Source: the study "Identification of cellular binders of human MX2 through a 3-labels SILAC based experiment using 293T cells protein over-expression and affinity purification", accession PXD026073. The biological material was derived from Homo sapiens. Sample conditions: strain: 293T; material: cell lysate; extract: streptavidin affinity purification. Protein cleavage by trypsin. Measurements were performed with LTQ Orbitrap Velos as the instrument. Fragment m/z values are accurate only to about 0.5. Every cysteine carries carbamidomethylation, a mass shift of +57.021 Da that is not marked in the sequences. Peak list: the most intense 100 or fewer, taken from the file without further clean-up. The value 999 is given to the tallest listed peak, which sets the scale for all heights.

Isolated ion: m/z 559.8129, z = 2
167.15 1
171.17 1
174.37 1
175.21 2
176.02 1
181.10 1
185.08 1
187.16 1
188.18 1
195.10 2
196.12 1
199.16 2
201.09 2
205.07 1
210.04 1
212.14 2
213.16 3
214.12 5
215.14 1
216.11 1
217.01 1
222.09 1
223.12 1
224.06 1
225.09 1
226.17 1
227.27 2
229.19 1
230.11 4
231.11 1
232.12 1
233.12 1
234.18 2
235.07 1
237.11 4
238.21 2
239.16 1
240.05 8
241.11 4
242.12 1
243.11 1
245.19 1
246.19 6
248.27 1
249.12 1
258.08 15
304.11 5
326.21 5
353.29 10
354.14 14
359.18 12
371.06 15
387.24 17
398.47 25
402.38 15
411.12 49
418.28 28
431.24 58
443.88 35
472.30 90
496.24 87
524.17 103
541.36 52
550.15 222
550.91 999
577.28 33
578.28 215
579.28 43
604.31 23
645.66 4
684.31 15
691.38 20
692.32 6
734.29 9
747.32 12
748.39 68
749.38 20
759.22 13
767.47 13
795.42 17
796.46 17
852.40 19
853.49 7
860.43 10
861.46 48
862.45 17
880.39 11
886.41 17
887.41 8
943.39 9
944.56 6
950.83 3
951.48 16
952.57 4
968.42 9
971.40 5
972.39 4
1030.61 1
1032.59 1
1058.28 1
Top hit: QELGICPAVK[Label:2H(4)]
ID confidence: 99%
PTMs: a SILAC label on K10 | Intensity explained: 68% | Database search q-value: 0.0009 | Taxon: Homo sapiens
Fragment matches: 411.12 (b4-NH3+); 418.28 (y4+); 431.24 (y8++); 496.24 (y9++); 524.17 (b5-NH3+); 541.36 (b5+); 550.91 (parent-H2O++); 578.28 (y5+); 579.28 (y5+ 13C); 691.38 (y6+); 692.32 (y6+ 13C); 748.39 (y7+); 749.38 (y7+ 13C); 861.46 (y8+); 862.45 (y8+ 13C)